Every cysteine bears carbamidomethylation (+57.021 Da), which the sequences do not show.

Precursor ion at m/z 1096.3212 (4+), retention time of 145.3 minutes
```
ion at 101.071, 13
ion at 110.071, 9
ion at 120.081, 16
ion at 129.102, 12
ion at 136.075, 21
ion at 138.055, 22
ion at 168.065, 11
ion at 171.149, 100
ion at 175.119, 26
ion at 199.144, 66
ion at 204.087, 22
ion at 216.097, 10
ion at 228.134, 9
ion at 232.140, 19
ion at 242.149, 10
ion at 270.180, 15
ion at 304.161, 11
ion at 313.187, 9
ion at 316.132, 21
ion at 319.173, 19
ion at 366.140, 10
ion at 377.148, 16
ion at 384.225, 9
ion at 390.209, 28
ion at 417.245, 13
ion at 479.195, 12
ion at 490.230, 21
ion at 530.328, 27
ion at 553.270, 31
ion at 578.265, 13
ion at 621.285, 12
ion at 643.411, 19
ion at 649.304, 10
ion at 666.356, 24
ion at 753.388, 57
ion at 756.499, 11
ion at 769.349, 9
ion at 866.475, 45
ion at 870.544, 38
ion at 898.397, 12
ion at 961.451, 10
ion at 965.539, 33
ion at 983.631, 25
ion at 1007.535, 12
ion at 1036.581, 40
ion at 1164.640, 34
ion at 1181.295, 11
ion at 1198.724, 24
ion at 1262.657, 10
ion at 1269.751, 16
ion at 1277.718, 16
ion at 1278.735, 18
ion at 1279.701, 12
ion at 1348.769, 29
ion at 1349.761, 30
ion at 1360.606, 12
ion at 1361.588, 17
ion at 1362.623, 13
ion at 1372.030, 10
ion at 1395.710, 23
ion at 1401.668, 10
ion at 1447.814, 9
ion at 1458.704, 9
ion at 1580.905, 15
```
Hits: {"VVANSEEIAFYGGHEVELALLQHSYQDLASQINLILLER": 0.90}
Modifications: none; Molecular formula: C197H309N51O62; Calculated mass: 4381.2594 Da; Error: -0.8 ppm; Matched intensity: 35%; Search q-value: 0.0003; Source protein: ATP-binding cassette sub-family D member 1 (Abcd1, P48410); Position in protein: 286-324; Species: Mus musculus; Order taken from the database: S5-L28, S30-Q31
Peak assignments: Q immonium (101.07), H immonium (110.07), F immonium (120.08), Y immonium (136.08), a2 (171.15), y1 (175.12), b2 (199.14), b3 (270.18), y2 (304.16), b4 (384.23), y3 (417.25), y4 (530.33), y5 (643.41), y6 (756.50), y7 (870.54), y8 (983.63), y10 (1198.72), y11 (1269.75)

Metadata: Derived from Mus musculus. Experimental condition: genotype: wild type; material: lung; extract: integral membrane fraction (carbonate-extracted); time: adult. Proteolysis was carried out with trypsin.